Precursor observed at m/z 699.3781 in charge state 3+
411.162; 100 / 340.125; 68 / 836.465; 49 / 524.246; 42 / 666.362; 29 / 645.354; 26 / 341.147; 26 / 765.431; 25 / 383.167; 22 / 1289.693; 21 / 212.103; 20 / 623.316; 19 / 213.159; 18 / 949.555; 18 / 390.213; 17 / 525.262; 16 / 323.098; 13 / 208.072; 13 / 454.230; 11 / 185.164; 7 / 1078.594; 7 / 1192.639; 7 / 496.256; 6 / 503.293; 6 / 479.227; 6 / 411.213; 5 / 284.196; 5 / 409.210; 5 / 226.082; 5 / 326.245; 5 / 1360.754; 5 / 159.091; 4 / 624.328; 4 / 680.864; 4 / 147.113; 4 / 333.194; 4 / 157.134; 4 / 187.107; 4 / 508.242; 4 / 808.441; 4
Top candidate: (pyro)-QNNALVIAPNELAVYLGWK, very strong, 99%
Mods: cyclisation to pyroglutamate on the N-terminus
Formula: C98H150N24O27
Monoisotopic mass: 2095.1102 Da
Error: +1.1 ppm
Bond coverage: 17 of 18
Taxon: Bacillus subtilis
Precursor neutral mass: 2095.112 Da
Labelled peaks:
- 147.11: y1
- 159.09: imm W
- 185.16: internal LV-CO
- 208.07: b2-H2O
- 212.10: internal PN
- 213.16: internal LV
- 226.08: b2
- 284.20: internal ALV
- 323.10: b3-NH3
- 326.25: internal LVI
- 333.19: y2
- 340.13: b3
- 341.15: internal PNE
- 383.17: a4
- 390.21: y3
- 411.16: b4
- 454.23: internal PNEL
- 503.29: y4
- 524.25: b5
- 623.32: b6
- 645.35: y11^2
- 666.36: y5
- 680.86: y12^2
- 765.43: y6
- 836.47: y7
- 949.56: y8
- 1078.59: y9
- 1192.64: y10
- 1289.69: y11

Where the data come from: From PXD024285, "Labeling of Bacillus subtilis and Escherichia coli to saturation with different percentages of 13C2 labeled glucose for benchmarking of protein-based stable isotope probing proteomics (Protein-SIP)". Species in the dataset: Escherichia coli and Bacillus subtilis subsp. subtilis 6051-HGW. Recorded for this sample: strain: ATCC 6051; material: cells; medium: Bacillus minimal medium with glucose; treatment: glucose-2-13C labeling; dose: 0% 13C2 glucose (natural abundance). Cleaved with trypsin. The peptide ions were fragmented by HCD; the mass spectrometer was Q Exactive Plus.